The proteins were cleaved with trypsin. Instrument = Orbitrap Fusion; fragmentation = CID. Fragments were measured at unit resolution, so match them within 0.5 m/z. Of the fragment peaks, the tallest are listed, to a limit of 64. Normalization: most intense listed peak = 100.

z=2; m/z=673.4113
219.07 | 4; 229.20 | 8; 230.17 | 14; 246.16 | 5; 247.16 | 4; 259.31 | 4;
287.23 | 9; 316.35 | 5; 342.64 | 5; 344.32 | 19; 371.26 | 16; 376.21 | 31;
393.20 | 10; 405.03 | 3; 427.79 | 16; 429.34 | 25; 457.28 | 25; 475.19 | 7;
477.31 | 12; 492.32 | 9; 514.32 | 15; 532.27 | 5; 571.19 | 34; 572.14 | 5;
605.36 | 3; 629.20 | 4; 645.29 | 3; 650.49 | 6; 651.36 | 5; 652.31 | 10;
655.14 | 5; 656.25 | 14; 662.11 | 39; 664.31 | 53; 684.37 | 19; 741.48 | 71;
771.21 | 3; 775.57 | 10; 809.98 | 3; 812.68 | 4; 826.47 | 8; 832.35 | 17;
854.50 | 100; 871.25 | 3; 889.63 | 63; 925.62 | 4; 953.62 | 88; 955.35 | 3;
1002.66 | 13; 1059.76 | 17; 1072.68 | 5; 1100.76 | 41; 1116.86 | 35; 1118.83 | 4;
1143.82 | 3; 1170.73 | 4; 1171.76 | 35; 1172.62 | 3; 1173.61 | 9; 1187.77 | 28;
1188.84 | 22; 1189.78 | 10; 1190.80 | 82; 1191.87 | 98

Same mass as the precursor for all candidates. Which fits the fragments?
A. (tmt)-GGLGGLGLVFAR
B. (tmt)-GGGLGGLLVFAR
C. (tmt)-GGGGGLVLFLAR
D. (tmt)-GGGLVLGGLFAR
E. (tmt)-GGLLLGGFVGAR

Answer A: (tmt)-GGLGGLGLVFAR.

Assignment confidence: 99%
Assignments: b8 854.50 | b9 953.62 | b7 741.48 | y9 889.63 | precursor-H2O 2+ 664.31 | b10 1100.76 | y6 662.11 | b11 1171.76 | b5 571.19 | y3-NH3 376.21 | b3 457.28 | a3 429.34 | b2 344.32 | b6 684.37 | y11 1059.76 | y8 832.35 | b4 514.32 | y10 1002.66 | y3 393.20 | y7 775.57 | b1 287.23 | y4 492.32 | a8 826.47 | y2-NH3 229.20 | y4-NH3 475.19 | b5 isotope 572.14 | a10 1072.68 | a2 316.35 | y2 246.16 | a9 925.62 | a1 259.31 | b11 isotope 1172.62 | y6-NH3 645.29 | y5 605.36